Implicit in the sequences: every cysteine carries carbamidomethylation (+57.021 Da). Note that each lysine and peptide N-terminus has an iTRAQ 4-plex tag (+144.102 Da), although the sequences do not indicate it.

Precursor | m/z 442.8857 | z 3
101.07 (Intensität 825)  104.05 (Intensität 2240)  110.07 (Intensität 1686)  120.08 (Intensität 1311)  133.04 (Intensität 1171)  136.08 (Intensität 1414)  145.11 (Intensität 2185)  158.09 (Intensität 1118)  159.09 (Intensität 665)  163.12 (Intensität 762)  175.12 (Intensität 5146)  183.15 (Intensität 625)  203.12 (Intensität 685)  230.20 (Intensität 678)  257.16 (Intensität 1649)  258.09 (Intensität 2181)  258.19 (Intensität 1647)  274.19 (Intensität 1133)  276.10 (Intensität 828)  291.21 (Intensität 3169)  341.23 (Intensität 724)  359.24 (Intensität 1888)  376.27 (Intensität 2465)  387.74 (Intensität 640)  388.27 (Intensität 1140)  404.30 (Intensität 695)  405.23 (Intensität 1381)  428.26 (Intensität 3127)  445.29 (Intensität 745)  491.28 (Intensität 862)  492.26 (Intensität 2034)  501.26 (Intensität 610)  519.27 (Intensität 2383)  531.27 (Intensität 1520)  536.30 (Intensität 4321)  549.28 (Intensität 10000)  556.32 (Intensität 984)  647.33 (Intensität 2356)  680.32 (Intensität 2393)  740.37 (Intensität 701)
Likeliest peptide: EWGYQNVMR (prob. 90%)
Molecular formula: C56[13C]3H87N16[15N]O16S | Calculated monoisotopic mass: 1325.6308 Da | Mass error: +3.3 ppm | Intensity explained: 32% | Bonds covered: 4 of 8 | Protein: SPEM family member 3 (Spem3, A0A1B0GT45) | Organism: Mus musculus
Matched peaks:
immonium Q: 101.07
immonium M: 104.05
immonium Y: 136.08
intact tag: 145.11
y1-NH3: 158.09
immonium W: 159.09
y1: 175.12
y3^2+: 203.12
y3: 405.23
y4-H2O: 501.26
y4: 519.27
y5: 647.33
b4: 680.32

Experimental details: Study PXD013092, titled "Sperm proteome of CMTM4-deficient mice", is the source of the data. The sample derives from Mus musculus. Sample details: material: sperm; itraq mix: Cmtm4 knockout and wild type. The digesting enzyme was trypsin. Tandem mass spectra were obtained on Q Exactive.